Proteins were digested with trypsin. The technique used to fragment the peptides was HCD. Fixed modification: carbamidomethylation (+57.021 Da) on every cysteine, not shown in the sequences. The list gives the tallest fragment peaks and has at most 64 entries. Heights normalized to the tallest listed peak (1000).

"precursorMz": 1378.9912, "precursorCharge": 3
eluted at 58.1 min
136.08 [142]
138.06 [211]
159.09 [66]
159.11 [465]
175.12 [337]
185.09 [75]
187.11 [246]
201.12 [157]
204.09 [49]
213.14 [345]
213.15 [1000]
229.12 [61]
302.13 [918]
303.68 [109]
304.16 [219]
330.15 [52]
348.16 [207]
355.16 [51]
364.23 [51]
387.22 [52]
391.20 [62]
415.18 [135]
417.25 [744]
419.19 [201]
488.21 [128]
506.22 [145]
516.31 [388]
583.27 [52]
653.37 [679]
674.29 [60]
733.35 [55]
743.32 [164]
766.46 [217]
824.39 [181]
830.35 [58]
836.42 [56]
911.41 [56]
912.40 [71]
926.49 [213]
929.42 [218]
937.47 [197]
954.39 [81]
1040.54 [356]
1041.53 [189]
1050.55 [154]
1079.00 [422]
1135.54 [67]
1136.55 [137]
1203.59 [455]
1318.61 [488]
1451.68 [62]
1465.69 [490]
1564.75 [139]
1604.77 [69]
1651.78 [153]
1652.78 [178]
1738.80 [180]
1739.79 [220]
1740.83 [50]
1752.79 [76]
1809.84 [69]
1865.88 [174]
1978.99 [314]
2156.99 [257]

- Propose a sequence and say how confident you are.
  SVDLGEDNVTEQTNHIIIPSYASWFDYNCIHVIER [99%]

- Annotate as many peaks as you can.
  175.12 y1+ +R, 304.16 y2+ +E, 417.25 y3+ +I, 516.31 y4+ +V, 653.37 y5+ +H, 766.46 y6+ +I, 926.49 y7+ +C, 1040.54 y8+ +N, 1203.59 y9+ +Y, 1318.61 y10+ +D, 1465.69 y11+ +F, 733.35 y11++, 1651.78 y12+ +W, 1738.80 y13+ +S, 1809.84 y14+ +A, 2156.99 y17+ +PSY, 1079.00 y17++, 1135.54 y18++ +I, 187.11 b2+ +SV, 302.13 b3+ +D, 830.35 b8+, 929.42 b9+ +V, 1752.79 b16+, 1865.88 b17+ +I, 1978.99 b18+ +I, 583.27 b6-H2O+, 911.41 b9-H2O+, 912.40 b9-NH3+, 159.11 a2+, 185.09 internal PS, 201.12 internal VT, 229.12 internal DL, 330.15 internal PSY-H2O, 348.16 internal PSY, 364.23 internal HII, 415.18 internal DLGE, 419.19 internal PSYA, 506.22 internal PSYAS, 136.08 Imm-Y, 159.09 Imm-W, 1652.78 y12+ isotope, 1739.79 y13+ isotope

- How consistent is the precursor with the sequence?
  Theoretical m/z 1378.9882; mass error +2.1 ppm.

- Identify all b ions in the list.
  b2, b3, b8, b9, b16, b17 and b18.

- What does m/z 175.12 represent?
  The signal at m/z 175.12 is annotated y1+: the last residue (R), charge 1+.